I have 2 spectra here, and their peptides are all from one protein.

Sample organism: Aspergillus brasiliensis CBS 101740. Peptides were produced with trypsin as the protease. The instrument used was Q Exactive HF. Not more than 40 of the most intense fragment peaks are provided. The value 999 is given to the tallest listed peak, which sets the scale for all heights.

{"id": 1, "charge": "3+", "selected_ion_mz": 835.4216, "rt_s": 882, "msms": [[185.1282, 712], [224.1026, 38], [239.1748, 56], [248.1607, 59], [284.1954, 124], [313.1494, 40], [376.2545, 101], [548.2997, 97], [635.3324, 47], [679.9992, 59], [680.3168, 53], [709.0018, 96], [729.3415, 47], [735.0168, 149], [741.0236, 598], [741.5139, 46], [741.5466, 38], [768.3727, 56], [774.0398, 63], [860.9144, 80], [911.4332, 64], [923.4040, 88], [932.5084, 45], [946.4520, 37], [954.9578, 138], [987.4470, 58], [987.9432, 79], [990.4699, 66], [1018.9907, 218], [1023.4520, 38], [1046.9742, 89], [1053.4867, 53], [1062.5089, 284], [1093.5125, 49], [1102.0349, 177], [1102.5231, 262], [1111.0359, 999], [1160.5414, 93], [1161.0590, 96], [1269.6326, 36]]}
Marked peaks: y21++ at 1111.0359 | b2 at 185.1282 | y21+++ at 741.0236 | y20++ at 1062.5089 | y21-NH3++ at 1102.5231 | y19++ at 1018.9907 | y21-H2O++ at 1102.0349 | y17++ at 954.9578 | b3 at 284.1954 | y3 at 376.2545 | y5 at 548.2997 | y15++ at 860.9144 | y18++ at 990.4699 | y16++ at 911.4332 | y22+++ at 774.0398 | y2 at 248.1607 | y13++ at 768.3727 | y20-H2O++ at 1053.4867 | y11++ at 635.3324 | y8 at 932.5084 | internal PSGA at 313.1494 | y17-NH3++ at 946.4520 | y11 at 1269.6326
Proposed sequence: AIVPSGASTGQHEAHELRDGDKTK
Posterior probability: 99%

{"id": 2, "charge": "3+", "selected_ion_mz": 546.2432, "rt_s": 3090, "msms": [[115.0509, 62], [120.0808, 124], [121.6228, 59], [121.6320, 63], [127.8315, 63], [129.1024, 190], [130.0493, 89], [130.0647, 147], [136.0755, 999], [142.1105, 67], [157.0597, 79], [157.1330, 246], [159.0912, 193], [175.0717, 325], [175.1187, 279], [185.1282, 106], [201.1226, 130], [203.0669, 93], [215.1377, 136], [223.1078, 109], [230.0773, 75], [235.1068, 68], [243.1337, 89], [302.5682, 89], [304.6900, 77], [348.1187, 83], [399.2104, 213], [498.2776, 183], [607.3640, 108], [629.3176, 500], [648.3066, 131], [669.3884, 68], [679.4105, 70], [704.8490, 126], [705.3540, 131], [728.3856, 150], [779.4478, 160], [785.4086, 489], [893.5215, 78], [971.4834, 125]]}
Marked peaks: Y immonium at 136.0755 | y5 at 629.3176 | y7 at 785.4086 | a2 at 175.0717 | y1 at 175.1187 | y3 at 399.2104 | W immonium at 159.0912 | y4 at 498.2776 | y6 at 728.3856 | y8 at 971.4834 | b2 at 203.0669 | b3-H2O at 348.1187 | internal DN at 230.0773 | internal YA at 235.1068
Proposed sequence: DSYADNWGVMVSHR
Posterior probability: 99%

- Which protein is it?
  Enolase (ASPBRDRAFT_129036, A0A1L9UGE4).

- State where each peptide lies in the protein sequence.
  AIVPSGASTGQHEAHELRDGDKTK (33-56), DSYADNWGVMVSHR (363-376).

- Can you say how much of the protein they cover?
  38 of 438 residues covered (9%).